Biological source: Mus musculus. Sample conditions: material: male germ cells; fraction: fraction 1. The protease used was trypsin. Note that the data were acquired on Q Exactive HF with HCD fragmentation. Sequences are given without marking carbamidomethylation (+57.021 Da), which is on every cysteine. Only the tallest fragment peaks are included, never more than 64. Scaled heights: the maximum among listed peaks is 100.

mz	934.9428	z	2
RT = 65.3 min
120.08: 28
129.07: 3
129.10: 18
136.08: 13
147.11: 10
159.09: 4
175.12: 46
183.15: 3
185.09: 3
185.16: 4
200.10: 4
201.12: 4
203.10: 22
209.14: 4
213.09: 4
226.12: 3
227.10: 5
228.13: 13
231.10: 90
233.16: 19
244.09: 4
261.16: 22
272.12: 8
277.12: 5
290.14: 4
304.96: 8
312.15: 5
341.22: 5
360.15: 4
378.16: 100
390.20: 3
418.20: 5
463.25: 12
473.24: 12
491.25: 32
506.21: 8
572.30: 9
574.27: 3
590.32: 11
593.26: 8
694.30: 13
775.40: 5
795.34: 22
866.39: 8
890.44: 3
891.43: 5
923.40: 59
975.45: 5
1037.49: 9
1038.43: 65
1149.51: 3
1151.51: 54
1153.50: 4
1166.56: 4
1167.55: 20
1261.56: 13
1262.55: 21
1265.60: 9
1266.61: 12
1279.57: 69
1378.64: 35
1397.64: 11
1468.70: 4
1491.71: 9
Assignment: TEFLVQLDGATTSSEDR
Estimated confidence: 99%
Close rivals: -
Modifications: none | Elemental formula: C78H125N21O32 | Precursor error: -4.8 ppm | Cleavages seen: 13 of 16 | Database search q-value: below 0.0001 | Protein: Fidgetin-like protein 1 (Fignl1, Q8BPY9) | Species: Mus musculus | Observed mass: 1867.871 Da | Residues whose order the peaks leave open: T1-E2, S13-E15
Peaks accounted for: 120.08: immonium F; 129.07: GA internal; 175.12: y1; 203.10: a2; 213.09: b2-H2O; 228.13: VQ internal; 231.10: b2; 233.16: FL-CO internal; 244.09: DGA internal; 261.16: FL internal; 277.12: EF internal; 290.14: y2; 341.22: LVQ internal; 360.15: b3-H2O; 378.16: b3; 390.20: EFL internal; 463.25: a4; 473.24: b4-H2O; 491.25: b4; 572.30: b5-H2O; 590.32: b5; 593.26: y5; 694.30: y6; 795.34: y7; 866.39: y8; 923.40: y9; 1038.43: y10; 1151.51: y11; 1261.56: y12-H2O; 1262.55: y12-NH3; 1279.57: y12; 1378.64: y13; 1491.71: y14